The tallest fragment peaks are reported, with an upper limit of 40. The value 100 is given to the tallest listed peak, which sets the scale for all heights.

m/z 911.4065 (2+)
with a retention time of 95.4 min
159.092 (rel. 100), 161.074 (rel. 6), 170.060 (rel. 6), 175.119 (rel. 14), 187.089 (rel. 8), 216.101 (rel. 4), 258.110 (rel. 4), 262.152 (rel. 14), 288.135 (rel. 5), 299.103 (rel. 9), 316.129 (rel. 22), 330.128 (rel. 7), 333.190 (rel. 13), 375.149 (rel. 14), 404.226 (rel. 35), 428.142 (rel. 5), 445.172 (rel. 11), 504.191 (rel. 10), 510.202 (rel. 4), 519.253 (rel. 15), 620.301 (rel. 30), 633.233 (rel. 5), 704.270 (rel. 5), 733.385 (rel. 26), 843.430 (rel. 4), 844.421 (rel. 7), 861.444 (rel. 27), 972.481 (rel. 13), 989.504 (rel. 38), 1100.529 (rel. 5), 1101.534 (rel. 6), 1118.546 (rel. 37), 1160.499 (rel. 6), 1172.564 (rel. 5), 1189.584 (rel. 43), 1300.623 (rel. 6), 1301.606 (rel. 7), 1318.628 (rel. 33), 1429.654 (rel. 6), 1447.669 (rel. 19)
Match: GMWEEAEQQLTDAASR
Certainty: high
Modified residues: none
Molecular formula: C75H116N22O29S
Mass error: -0.8 ppm
Bonds covered: 13 of 15
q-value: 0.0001
Source protein: Coatomer subunit epsilon (COPE, D2Y4R6)
Residues: 222-237
Observed mass: 1820.798 Da
Residues whose order the peaks leave open: G1-W3
What each peak is:
159.092	imm W
161.074	a2
175.119	y1
258.110	internal-EQ
262.152	y2
288.135	internal-WE-CO
316.129	internal-WE
330.128	internal-EEA
333.190	y3
375.149	b3
404.226	y4
445.172	internal-WEE
504.191	b4
519.253	y5
620.301	y6
633.233	b5
704.270	b6
733.385	y7
843.430	y8-H2O
844.421	y8-NH3
861.444	y8
972.481	y9-NH3
989.504	y9
1100.529	y10-H2O
1101.534	y10-H2O 13C
1118.546	y10
1172.564	y11-NH3
1189.584	y11
1300.623	y12-H2O
1301.606	y12-NH3
1318.628	y12
1429.654	y13-H2O
1447.669	y13

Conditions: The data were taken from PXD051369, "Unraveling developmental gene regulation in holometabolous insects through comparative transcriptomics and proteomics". The sample was taken from Bombyx mori. The sample: material: whole animal; time: egg, freshly laid (white); stage: egg. enzyme=trypsin. The spectra come from Orbitrap Exploris 480, and fragmentation was by HCD.